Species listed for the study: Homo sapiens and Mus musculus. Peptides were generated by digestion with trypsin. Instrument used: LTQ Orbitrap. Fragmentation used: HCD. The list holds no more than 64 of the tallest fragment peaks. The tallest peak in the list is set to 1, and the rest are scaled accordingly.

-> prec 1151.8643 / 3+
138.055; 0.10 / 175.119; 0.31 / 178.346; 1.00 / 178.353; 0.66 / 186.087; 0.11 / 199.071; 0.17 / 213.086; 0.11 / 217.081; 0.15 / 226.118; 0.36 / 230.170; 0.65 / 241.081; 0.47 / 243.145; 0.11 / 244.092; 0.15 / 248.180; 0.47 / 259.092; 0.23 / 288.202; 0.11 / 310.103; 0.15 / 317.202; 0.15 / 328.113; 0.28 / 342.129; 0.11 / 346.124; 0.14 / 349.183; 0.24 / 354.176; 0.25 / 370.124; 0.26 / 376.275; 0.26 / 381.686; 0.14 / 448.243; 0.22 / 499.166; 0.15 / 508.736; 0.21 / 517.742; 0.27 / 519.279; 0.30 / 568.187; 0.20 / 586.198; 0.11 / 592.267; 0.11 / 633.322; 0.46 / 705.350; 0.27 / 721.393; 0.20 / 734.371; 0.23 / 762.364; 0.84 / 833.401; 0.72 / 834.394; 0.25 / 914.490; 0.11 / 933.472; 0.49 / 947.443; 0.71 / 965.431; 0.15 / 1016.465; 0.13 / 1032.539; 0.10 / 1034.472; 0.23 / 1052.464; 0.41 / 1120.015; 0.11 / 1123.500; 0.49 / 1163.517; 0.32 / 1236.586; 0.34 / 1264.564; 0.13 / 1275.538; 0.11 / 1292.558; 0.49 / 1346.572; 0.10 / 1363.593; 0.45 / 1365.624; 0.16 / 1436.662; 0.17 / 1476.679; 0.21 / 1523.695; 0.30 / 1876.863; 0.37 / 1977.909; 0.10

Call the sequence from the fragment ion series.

The precursor sits at m/z 1151.8643 with charge 3+, so the neutral mass is 3452.571 Da.

From the C-terminus, the y series, with water plus one proton (19.018) as its origin:
y1 175.119: +156.101 = R
y3 349.183: +174.064 = tentatively S + S
y5 592.267: +243.084 = maybe D + Q, or E + N, or G + W; order not shown
y6 705.350: +113.083 = L/I
y7 834.394: +129.044 = E
y8 965.431: +131.037 = M
y9 1052.464: +87.033 = S
y10 1123.500: +71.036 = A
y11 1236.586: +113.086 = L/I
y12 1365.624: +129.038 = E
y13 1436.662: +71.038 = A
y14 1523.695: +87.033 = S
y 1876.863: +353.168 = residues not identified by this step
y 1977.909: +101.046 = T
How far from the last y ion to MH+? 1475.67 = residues not identified by this step

Reading the b ions from the N-terminus, with a proton (1.007) as the start:
b1 317.202: +316.195 = S with the terminal +229.16
b2 448.243: +131.041 = M
b3 519.279: +71.036 = A
b4 633.322: +114.043 = N
b5 762.364: +129.042 = E
b6 833.401: +71.037 = A
b7 947.443: +114.042 = N
b8 1034.472: +87.029 = S
b9 1163.517: +129.045 = E
b10 1292.558: +129.041 = E
b11 1363.593: +71.035 = A
b12 1476.679: +113.086 = L/I

From these steps alone: [TMT6plex]-SMANEANSEEALT(353.168 Da)SAELASMEL(243.084 Da)(174.064 Da)R. Mass does not tell L from I, so L stands for either.

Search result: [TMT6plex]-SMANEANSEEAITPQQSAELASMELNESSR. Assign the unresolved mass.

PQQ accounts for the 353.168 gap (calc. 353.170).
NE accounts for the 243.084 gap (calc. 243.086).
SS accounts for the 174.064 gap (calc. 174.064).
Calculated mass 3452.587 Da; observed 3452.571 Da.

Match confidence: 0.99
Annotated peaks: y1 at 175.119, int. AN at 186.087, int. SE-H2O at 199.071, int. SE at 217.081, int. PQ at 226.118, intact tag at 230.170, int. EE-H2O at 241.081, int. NE at 244.092, int. EE at 259.092, b1 at 317.202, int. SEE-H2O at 328.113, int. SEE at 346.124, y3 at 349.183, int. PQQ at 354.176, b2 at 448.243, b3 at 519.279, y5 at 592.267, b4 at 633.322, y6 at 705.350, a5 at 734.371, b5 at 762.364, b6 at 833.401, y7 at 834.394, b7 at 947.443, y8 at 965.431, b8-H2O at 1016.465, b8 at 1034.472, y9 at 1052.464, y10 at 1123.500, b9 at 1163.517, y11 at 1236.586, a10 at 1264.564, b10-NH3 at 1275.538, b10 at 1292.558, b11-NH3 at 1346.572, b11 at 1363.593, y12 at 1365.624, y13 at 1436.662, b12 at 1476.679, y14 at 1523.695, y17 at 1876.863, y18 at 1977.909